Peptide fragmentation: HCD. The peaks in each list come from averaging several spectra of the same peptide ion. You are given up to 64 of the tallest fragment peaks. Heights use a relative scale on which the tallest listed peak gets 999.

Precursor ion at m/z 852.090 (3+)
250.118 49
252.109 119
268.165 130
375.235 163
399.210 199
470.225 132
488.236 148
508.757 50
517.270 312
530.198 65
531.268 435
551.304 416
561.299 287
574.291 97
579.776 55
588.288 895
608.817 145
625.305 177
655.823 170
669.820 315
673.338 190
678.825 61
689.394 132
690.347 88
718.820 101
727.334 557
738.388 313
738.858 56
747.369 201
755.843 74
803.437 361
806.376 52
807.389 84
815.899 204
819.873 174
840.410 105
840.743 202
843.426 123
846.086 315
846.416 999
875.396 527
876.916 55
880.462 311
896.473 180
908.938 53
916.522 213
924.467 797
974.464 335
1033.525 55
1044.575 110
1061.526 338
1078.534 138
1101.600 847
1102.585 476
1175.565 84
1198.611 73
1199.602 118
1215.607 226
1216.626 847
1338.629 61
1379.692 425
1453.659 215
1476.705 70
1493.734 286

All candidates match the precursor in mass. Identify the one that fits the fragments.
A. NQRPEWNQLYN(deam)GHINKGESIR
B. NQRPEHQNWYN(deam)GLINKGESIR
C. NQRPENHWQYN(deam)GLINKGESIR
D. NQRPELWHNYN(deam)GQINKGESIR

Final answer: D, NQRPELWHNYN(deam)GQINKGESIR.

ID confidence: 99%
Annotation:
y3	375.235
y5	561.299
y6	689.394
y7	803.437
y8	916.522
y9	1044.575
y10	1101.600
y10²⁺	551.304
y11	1216.626
y11²⁺	608.817
y12	1379.692
y12²⁺	690.347
y13	1493.734
y13²⁺	747.369
y14²⁺	815.899
y15²⁺	908.938
y18²⁺	1078.534
b3	399.210
b5	625.305
b6	738.388
b7	924.467
b8	1061.526
b8²⁺	531.268
b9	1175.565
b9²⁺	588.288
b10	1338.629
b10²⁺	669.820
b11	1453.659
b11²⁺	727.334
b12²⁺	755.843
b13²⁺	819.873
y11-H2O	1198.611
y11-NH3	1199.602
y13-NH3	1476.705
y13-NH3²⁺	738.858
y14-NH3²⁺	807.389
b9-NH3²⁺	579.776
b11-NH3²⁺	718.820
a7	896.473
a8	1033.525
p-H2O³⁺	846.086
p-NH3³⁺	846.416
int(HN)	252.109
int(HNYN(deam))	530.198
y10+i	1102.585